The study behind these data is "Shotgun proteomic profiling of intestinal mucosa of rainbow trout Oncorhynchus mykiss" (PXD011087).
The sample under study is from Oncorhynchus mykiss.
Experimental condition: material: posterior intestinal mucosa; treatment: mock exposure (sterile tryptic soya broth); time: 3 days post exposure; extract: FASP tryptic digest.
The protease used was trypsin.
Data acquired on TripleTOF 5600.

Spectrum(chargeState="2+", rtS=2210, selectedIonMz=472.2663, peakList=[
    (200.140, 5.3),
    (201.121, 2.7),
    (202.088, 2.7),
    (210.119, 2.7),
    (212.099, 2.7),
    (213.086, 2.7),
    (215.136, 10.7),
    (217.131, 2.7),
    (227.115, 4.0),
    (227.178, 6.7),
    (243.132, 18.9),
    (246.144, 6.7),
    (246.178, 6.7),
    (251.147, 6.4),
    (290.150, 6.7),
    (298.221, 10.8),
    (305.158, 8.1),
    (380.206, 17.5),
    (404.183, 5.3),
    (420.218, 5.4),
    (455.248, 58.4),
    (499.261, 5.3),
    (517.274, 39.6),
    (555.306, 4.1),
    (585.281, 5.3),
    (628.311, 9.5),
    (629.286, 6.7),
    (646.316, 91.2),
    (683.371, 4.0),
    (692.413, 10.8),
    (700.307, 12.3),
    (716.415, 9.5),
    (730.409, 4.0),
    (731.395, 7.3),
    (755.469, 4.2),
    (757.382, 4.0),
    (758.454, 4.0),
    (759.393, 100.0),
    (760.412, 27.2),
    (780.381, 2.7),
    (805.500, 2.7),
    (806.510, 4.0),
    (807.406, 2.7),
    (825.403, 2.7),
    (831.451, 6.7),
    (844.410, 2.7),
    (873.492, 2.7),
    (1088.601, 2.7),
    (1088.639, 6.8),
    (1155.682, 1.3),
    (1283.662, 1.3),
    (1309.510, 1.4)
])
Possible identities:
  ALLEQVDR | high, 98%
Modified residues: none; Chemical formula: C40H70N12O14; Calculated monoisotopic mass: 942.5134 Da; Precursor error: +4.9 ppm; Cleavages seen: 5 of 7; Order not shown by the fragments: A1-L2, D7-R8
Ions assigned: 759.393 y6+, 646.316 y5+, 517.274 y4+, 380.206 y6++, 628.311 y5-H2O+, 227.178 internal-LL, 629.286 y5-NH3+, 290.150 y2+, 499.261 y4-H2O+, 555.306 b5+